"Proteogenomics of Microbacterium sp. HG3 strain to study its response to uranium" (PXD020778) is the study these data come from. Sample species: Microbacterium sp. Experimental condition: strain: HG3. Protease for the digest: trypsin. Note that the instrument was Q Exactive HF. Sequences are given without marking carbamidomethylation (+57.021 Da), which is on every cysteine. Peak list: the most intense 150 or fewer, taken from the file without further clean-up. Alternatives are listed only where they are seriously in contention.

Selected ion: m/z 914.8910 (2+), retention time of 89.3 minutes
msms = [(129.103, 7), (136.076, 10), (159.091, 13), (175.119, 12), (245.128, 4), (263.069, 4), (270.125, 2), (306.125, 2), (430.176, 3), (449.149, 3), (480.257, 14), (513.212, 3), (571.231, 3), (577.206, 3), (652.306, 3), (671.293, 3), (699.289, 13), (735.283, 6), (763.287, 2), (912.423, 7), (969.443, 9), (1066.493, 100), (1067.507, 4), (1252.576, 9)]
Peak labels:
* 1066.493 = y10
* 480.257 = y4
* 159.091 = imm W
* 699.289 = b6-CH4SO
* 175.119 = y1
* 136.076 = imm Y
* 969.443 = y9
* 1252.576 = y11
* 912.423 = y8
* 245.128 = y2-NH3
* 263.069 = int(DM(ox))
* 652.306 = y6
* 513.212 = b5-CH4SO
* 430.176 = b4
* 449.149 = int(WDM(ox))
* 577.206 = b5
* 763.287 = b6
Leading candidate: AGWDM(ox)WPGPYGDFASR
Posterior probability: 99%
PTMs: oxidation on M5 | Theoretical neutral mass: 1827.7675 Da | Error: -0.0 ppm | Matched intensity: 89% | Source protein: L-glyceraldehyde 3-phosphate reductase (mgrA, A0AAJ5SLN0) | Neutral mass: 1827.767 Da | Stretches of unproven order: A1-D4, P9-Y10, G11-D12, F13-S15